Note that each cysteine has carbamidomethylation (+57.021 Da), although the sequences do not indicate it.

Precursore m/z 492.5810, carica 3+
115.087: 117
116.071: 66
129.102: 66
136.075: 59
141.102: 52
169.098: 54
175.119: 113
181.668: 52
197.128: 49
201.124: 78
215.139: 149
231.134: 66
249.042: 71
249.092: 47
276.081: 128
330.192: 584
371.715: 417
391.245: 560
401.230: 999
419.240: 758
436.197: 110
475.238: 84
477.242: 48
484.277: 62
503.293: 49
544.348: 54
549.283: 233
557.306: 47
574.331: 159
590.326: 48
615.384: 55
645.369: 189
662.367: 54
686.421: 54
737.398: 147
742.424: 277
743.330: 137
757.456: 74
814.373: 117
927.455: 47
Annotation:
175.119 y1
436.197 y3
549.283 y4
662.367 y5
743.330 b7
814.373 b8
927.455 b9
Assignment: EGRPSTDAILTCR (0.90)
Formula: C59H102N20O22S; Cleavages seen: 5 of 12; Source protein: Polyribonucleotide nucleotidyltransferase (pnp, P9WI57); Protein positions: 93-105; Observed mass: 1474.721 Da; Order taken from the database: E1-D7, T11-C12
Likely co-fragmented peptide: ELPAANITR [z=2] - y4 503.293, y5 574.331, y6 645.369, y7 742.424

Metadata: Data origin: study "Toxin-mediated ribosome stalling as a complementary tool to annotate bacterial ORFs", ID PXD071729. Origin (species): Mycobacterium tuberculosis H37Rv. Peptides were produced with trypsin as the protease. These spectra were measured on Orbitrap Eclipse.